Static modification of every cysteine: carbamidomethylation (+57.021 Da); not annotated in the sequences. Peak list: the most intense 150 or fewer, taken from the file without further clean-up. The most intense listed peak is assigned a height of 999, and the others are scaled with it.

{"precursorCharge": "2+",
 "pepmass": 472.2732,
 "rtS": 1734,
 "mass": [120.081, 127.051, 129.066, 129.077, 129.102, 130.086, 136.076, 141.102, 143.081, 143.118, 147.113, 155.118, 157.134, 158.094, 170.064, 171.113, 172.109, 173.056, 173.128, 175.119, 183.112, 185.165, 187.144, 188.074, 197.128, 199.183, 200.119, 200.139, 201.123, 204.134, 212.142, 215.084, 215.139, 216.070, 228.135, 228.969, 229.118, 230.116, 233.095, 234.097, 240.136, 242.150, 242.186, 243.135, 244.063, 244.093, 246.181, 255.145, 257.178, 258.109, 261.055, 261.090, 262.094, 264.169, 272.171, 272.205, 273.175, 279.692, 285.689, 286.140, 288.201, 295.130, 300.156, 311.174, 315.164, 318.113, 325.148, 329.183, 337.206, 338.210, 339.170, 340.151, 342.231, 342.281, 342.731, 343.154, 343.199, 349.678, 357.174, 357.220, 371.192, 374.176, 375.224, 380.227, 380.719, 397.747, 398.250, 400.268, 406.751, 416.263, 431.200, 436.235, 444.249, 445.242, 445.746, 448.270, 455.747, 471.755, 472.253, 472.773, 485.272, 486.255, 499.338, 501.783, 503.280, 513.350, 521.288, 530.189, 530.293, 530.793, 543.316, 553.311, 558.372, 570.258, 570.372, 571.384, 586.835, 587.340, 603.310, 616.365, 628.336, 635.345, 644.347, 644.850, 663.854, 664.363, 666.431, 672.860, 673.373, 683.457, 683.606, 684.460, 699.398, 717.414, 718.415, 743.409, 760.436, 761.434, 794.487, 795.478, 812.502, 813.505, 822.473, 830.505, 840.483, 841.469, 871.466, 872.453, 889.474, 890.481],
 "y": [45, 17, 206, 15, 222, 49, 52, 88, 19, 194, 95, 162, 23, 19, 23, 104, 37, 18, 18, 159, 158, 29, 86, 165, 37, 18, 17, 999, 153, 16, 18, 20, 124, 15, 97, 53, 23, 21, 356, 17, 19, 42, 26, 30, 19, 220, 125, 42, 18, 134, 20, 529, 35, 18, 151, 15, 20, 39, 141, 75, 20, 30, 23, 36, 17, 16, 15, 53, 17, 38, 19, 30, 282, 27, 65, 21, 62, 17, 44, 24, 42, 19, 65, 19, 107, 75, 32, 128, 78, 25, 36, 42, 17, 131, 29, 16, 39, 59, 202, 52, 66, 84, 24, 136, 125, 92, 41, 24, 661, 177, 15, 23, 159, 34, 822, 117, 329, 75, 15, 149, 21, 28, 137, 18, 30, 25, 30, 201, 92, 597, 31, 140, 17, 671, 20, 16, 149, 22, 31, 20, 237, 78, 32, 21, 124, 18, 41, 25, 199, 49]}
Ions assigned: 175.119 y1; 272.171 y2; 400.268 y3; 513.350 y4; 257.178 y4^2; 570.372 y5; 285.689 y5^2; 683.457 y6; 342.231 y6^2; 812.502 y7; 406.751 y7^2; 261.090 b2; 374.176 b3; 431.200 b4; 158.094 y1-17; 255.145 y2-17; 666.431 y6-17; 794.487 y7-18; 795.478 y7-17; 397.747 y7-18^2; 233.095 a2; 300.156 int(EIG); 234.097 a2 M+1; 262.094 b2 M+1; 273.175 y2 M+1; 342.731 y6^2 M+1; 398.250 y7-18^2 M+1; 684.460 y6 M+1; 813.505 y7 M+1
Proposed peptide: MEIGLKPR
Confidence: 0.99
Alternative assignments: none in contention
Mass error: -0.2 ppm; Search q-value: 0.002; Termini: one end was not made by the enzyme

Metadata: The protease here was trypsin. Recorded with HCD fragmentation (instrument: Orbitrap Exploris 480).